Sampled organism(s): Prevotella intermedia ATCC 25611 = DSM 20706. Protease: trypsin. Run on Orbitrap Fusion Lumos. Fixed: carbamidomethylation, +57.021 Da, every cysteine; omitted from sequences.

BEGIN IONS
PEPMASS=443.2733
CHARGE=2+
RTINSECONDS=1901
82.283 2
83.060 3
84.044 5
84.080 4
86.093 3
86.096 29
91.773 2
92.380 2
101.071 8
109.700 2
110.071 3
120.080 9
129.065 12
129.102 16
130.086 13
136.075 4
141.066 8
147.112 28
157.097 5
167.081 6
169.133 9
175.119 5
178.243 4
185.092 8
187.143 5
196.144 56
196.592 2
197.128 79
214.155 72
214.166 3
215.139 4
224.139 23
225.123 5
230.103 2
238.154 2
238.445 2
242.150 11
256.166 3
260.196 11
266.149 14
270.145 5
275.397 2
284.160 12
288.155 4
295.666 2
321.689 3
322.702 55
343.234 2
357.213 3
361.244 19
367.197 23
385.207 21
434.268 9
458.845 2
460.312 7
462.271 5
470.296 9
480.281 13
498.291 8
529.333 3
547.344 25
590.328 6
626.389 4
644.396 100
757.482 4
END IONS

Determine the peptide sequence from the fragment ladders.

The precursor's neutral mass is 884.532 Da, given m/z 443.2733 and charge 2+.

y series from the C-terminal end, starting value H2O + H+ (19.018):
y1 147.112: +128.094 = K
y2 260.196: +113.084 = L/I
y3 361.244: +101.048 = T
y4 460.312: +99.068 = V
y5 547.344: +87.032 = S
y6 644.396: +97.052 = P
y7 757.482: +113.086 = L/I
Intact peptide (MH+) less the final y ion: 128.06 = Q

The peptide that matches is QLPSVTLK, with a calculated mass of 884.533 Da. The masses do not tell L from I, so that choice is not read from the ladders.

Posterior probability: 0.99
What each peak is: immonium Q-NH3 = 84.044 | immonium K-NH3 = 84.080 | immonium L/I = 86.096 | a1 = 101.071 | y1-H2O = 129.102 | y1-NH3 = 130.086 | y1 = 147.112 | internal PS-CO = 157.097 | internal PS-H2O = 167.081 | internal PS = 185.092 | internal TL-CO = 187.143 | internal TL-H2O = 197.128 | a2 = 214.155 | internal TL = 215.139 | b2-H2O = 224.139 | b2-NH3 = 225.123 | b2 = 242.150 | y2 = 260.196 | internal PSV-H2O = 266.149 | internal SVT-H2O = 270.145 | internal PSV = 284.160 | internal SVT = 288.155 | y6 2+ = 322.702 | y3-H2O = 343.234 | y3 = 361.244 | internal PSVT = 385.207 | prec-H2O 2+ = 434.268 | y4 = 460.312 | internal PSVTL = 498.291 | y5-H2O = 529.333 | y5 = 547.344 | y6-H2O = 626.389 | y6 = 644.396 | y7 = 757.482